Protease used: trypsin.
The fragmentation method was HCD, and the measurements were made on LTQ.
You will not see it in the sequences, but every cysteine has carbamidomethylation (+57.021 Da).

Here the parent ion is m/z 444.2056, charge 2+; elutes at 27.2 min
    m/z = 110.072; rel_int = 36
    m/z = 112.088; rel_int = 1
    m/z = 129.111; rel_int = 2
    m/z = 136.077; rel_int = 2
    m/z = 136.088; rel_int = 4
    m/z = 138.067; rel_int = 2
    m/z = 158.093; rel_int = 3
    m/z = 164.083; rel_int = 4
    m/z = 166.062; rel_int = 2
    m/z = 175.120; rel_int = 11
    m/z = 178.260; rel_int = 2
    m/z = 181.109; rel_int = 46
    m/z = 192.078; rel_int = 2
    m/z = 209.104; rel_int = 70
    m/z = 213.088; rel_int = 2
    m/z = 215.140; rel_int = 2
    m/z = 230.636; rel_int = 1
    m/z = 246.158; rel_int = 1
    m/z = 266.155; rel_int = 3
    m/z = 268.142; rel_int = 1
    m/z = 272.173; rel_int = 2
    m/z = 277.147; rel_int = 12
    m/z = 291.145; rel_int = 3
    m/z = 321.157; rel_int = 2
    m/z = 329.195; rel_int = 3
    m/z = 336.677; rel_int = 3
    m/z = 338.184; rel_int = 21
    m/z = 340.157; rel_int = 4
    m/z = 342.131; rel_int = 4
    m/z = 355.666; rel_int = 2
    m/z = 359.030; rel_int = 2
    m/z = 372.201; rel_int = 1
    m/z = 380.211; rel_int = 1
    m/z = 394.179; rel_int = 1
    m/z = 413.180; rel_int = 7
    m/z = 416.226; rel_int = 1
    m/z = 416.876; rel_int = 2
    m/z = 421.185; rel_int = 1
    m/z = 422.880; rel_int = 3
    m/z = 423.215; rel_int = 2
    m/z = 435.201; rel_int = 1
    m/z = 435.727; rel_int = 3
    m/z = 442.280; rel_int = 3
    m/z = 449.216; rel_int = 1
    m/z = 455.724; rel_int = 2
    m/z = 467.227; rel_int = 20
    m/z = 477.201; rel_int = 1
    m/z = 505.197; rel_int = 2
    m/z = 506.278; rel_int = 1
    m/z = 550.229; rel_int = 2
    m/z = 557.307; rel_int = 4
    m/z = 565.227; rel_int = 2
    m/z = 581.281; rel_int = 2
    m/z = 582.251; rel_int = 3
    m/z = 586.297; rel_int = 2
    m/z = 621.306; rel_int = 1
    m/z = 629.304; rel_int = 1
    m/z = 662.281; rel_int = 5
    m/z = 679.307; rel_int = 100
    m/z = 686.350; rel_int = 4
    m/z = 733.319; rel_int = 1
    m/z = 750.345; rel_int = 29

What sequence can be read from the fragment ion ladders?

Precursor m/z 444.2056 at 2+ works out to 886.397 Da neutral mass.

The y series is read from the C-terminus and starts from water plus a proton (19.018):
y1 175.120: +156.102 = R
y2 338.184: +163.064 = Y
y3 467.227: +129.043 = E
y4 582.251: +115.024 = D
y5 679.307: +97.056 = P
y6 750.345: +71.038 = A
Taking the last y ion from MH+ leaves 137.06 = H

b series, read from the N-terminus, starting from a proton (1.007):
b2 209.104: +208.097 = possibly A + H
b4 421.185: +212.081 = possibly D + P
b5 550.229: +129.044 = E
Gap from the last b ion to MH+ - H2O: 319.16 = possibly R + Y

The peptide in the match is HAPDEYR, at 886.393 Da by calculation.

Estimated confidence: very high
Peaks accounted for: y1 at 175.120 | y2 at 338.184 | y3 at 467.227 | y4 at 582.251 | y5 at 679.307 | y5++ at 340.157 | y6 at 750.345 | b2 at 209.104 | b4 at 421.185 | b5 at 550.229 | y1-NH3 at 158.093 | y2-NH3 at 321.157 | y3-H2O at 449.216 | y4-NH3 at 565.227 | y5-NH3 at 662.281 | y6-NH3 at 733.319 | a2 at 181.109 | prec-H2O++ at 435.201 | int. PD at 213.088 | int. PDE at 342.131 | int. PDEY at 505.197 | Imm-H at 110.072 | Imm-R-NH3 at 112.088 | Imm-Y at 136.077